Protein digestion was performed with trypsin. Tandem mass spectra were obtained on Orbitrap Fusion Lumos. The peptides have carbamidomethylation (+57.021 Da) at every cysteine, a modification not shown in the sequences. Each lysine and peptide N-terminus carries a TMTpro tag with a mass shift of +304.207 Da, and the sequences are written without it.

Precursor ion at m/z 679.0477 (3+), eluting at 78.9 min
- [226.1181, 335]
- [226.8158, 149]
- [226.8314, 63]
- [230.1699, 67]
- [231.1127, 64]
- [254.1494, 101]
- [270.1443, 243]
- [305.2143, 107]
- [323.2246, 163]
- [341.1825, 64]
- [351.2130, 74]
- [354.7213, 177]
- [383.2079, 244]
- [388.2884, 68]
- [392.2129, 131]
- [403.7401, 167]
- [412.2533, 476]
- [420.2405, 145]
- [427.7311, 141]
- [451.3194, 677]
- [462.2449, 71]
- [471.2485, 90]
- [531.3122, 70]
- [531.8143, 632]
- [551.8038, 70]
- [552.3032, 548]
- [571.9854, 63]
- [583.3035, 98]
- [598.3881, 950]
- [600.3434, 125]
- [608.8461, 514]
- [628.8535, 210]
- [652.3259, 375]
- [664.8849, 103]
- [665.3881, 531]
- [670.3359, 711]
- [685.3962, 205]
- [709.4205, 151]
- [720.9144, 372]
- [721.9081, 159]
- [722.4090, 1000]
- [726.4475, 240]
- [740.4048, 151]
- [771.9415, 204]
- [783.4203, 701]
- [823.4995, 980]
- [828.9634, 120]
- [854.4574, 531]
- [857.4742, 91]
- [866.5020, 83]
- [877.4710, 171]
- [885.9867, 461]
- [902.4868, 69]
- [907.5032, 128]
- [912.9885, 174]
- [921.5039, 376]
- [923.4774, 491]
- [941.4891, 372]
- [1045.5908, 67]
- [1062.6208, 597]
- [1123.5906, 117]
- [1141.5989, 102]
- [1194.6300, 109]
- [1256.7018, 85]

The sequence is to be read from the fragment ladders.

Precursor m/z 679.0477, charge 3+, neutral mass 2034.121 Da.

Start at 19.018 (water plus a proton) and follow the y series from the C-terminus:
y1 451.3194: +432.3016 = K(+304.21)
y2 598.3881: +147.0687 = F
y3 726.4475: +128.0594 = Q
y4 823.4995: +97.0520 = P
Step from the final y ion to the whole peptide (MH+): 1211.63 = a stretch of undetermined residues

From a start of one proton (1.007), the b ions read from the N-terminal end:
b1 420.2405: +419.2332 = D with the terminal +304.21
b2 583.3035: +163.0630 = Y
b3 670.3359: +87.0324 = S
b4 783.4203: +113.0844 = L/I
b5 854.4574: +71.0371 = A
b6 941.4891: +87.0317 = S
b8 1141.5989: +200.1098 = possibly L/I + S, or T + V (order not shown)

Joining the ladders at b 1141.5989 and y 823.4995: 71.04 = A

So far the sequence reads DYSLAS{200.1098}APQFK, with masses in place of the unread parts. Each L may be isoleucine.

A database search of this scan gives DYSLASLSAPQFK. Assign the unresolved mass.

The gap of 200.1098 is LS, calculated 200.116.
Peptide mass: 2034.128 Da (calculated).

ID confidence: confident
Peak labels:
m/z 226.1181: int(PQ)
m/z 305.2143: cleaved tag
m/z 403.7401: y4-NH3++
m/z 412.2533: y4++
m/z 420.2405: b1
m/z 451.3194: y1
m/z 583.3035: b2
m/z 598.3881: y2
m/z 652.3259: b3-H2O
m/z 670.3359: b3
m/z 709.4205: y3-NH3
m/z 726.4475: y3
m/z 783.4203: b4
m/z 823.4995: y4
m/z 854.4574: b5
m/z 923.4774: b6-H2O
m/z 941.4891: b6
m/z 1123.5906: b8-H2O
m/z 1141.5989: b8
m/z 1194.6300: b9-H2O